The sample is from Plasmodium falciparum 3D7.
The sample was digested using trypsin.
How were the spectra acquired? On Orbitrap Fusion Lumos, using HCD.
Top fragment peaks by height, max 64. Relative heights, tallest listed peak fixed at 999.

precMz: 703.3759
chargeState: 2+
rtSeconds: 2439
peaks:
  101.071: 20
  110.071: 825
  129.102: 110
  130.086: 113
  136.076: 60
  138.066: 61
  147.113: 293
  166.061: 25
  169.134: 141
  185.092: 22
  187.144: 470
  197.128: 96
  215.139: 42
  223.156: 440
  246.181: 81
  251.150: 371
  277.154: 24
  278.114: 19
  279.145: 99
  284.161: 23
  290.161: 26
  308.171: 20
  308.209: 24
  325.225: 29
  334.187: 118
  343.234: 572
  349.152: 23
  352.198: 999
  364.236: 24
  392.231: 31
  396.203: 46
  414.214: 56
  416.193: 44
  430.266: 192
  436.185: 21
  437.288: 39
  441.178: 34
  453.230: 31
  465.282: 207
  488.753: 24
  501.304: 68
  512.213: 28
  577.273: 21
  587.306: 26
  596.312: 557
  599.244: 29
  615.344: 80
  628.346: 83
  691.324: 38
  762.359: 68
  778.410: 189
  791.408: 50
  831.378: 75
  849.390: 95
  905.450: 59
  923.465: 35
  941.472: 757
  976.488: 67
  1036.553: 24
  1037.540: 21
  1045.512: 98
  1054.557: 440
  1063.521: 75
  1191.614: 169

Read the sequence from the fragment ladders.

At charge 2+, a precursor m/z of 703.3759 gives a neutral mass of 1404.737 Da.

y ladder, read from the C-terminal end, beginning with water plus a proton (19.018):
y1 147.113: +128.095 = K
y2 246.181: +99.068 = V
y3 343.234: +97.053 = P
y4 430.266: +87.032 = S
y5 501.304: +71.038 = A
y6 615.344: +114.040 = N
y7 778.410: +163.066 = Y
y8 941.472: +163.062 = Y
y9 1054.557: +113.085 = L/I
y10 1191.614: +137.057 = H
The gap from the last y ion to the whole peptide (MH+) is 214.13, which corresponds to a mass that would fit L/I + T

With a proton (1.007) as the starting point, the b ladder from the N-terminus reads:
b2 215.139: +214.132 = a mass that would fit L/I + T
b3 352.198: +137.059 = H
b4 465.282: +113.084 = L/I
b5 628.346: +163.064 = Y
b6 791.408: +163.062 = Y
b7 905.450: +114.042 = N
b8 976.488: +71.038 = A
b9 1063.521: +87.033 = S
From the final b ion to the full peptide (MH+, water subtracted): 324.21 = a gap, not read here

The steps fix [214.132]HLYYNASPVK, where a mass stands for residues that they leave open. Leu and Ile weigh the same, so both are written L.

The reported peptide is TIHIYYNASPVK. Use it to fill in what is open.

214.132 Da is TI, whose residues add up to 214.132.
Calculated mass 1404.740 Da; observed 1404.737 Da.

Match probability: 0.99
Identified fragments: 352.198 = b3 | 110.071 = imm H | 941.472 = y8 | 343.234 = y3 | 596.312 = y10 2+ | 187.144 = a2 | 223.156 = IH-CO internal | 1054.557 = y9 | 251.150 = IH internal | 147.113 = y1 | 465.282 = b4 | 430.266 = y4 | 778.410 = y7 | 1191.614 = y10 | 334.187 = b3-H2O | 130.086 = y1-NH3 | 129.102 = y1-H2O | 1045.512 = b9-H2O | 197.128 = b2-H2O | 628.346 = b5 | 246.181 = y2 | 615.344 = y6 | 1063.521 = b9 | 501.304 = y5 | 976.488 = b8 | 136.076 = imm Y | 905.450 = b7 | 414.214 = HIY internal | 791.408 = b6 | 215.139 = b2 | 437.288 = a4 | 923.465 = y8-H2O | 441.178 = YYN internal | 453.230 = b7 2+ | 325.225 = y3-H2O | 512.213 = YYNA internal | 587.306 = y10-H2O 2+ | 277.154 = IY internal | 1036.553 = y9-H2O | 488.753 = b8 2+ | 364.236 = IHI internal | 284.161 = SPV internal | 349.152 = YNA internal | 185.092 = SP internal | 577.273 = HIYY internal | 436.185 = YNAS internal | 1037.540 = y9-NH3 | 278.114 = YN internal